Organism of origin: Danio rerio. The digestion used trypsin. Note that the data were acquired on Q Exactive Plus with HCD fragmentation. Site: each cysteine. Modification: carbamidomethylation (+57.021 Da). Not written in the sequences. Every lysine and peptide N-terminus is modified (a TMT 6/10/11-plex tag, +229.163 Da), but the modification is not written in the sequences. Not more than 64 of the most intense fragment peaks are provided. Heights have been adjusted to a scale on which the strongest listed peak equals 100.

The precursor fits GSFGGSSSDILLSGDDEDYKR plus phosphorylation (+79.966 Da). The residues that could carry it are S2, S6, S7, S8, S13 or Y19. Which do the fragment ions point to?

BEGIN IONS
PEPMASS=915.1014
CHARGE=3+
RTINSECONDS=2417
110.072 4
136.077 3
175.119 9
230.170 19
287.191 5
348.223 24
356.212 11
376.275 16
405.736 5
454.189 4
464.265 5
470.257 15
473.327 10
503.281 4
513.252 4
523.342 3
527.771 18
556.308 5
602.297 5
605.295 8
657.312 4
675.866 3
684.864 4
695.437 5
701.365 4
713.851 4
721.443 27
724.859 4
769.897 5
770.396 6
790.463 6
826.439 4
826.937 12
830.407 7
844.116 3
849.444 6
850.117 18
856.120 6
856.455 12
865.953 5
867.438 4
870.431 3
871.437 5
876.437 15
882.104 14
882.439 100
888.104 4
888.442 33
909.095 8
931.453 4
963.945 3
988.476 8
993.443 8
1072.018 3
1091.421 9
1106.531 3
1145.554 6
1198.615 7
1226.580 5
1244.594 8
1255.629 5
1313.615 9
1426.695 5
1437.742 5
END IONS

site: S2 | peptide: GS(+79.97)FGGSSSDILLSGDDEDYKR. Putting the modification on S2 matches b2 at 454.189, y18++ at 1072.018 and y19++ at 1145.554; putting it on S6 does not. Ion evidence (b2 at 454.189, y18++ at 1072.018 and y19++ at 1145.554) fits S2, not S7. The ions b2 at 454.189, y18++ at 1072.018 and y19++ at 1145.554 fit S2 and not S8.

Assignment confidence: very strong, 99%
Matched peaks:
parent-H3PO4+++: 882.439
y3++: 348.223
cleaved tag: 230.170
y6++: 527.771
y5++: 470.257
y12++: 826.937
b2-H3PO4: 356.212
y9: 1313.615
y1: 175.119
b9: 1091.421
b9-H3PO4: 993.443
parent-H2O+++: 909.095
y19++: 1145.554
y11++: 770.396
b1: 287.191
y4++: 405.736
y3: 695.437
y8: 1226.580
y10: 1426.695
b3-H3PO4: 503.281
y10++: 713.851
b2: 454.189
y9++: 657.312
y18++: 1072.018
imm. Y: 136.077
b10-H3PO4: 1106.531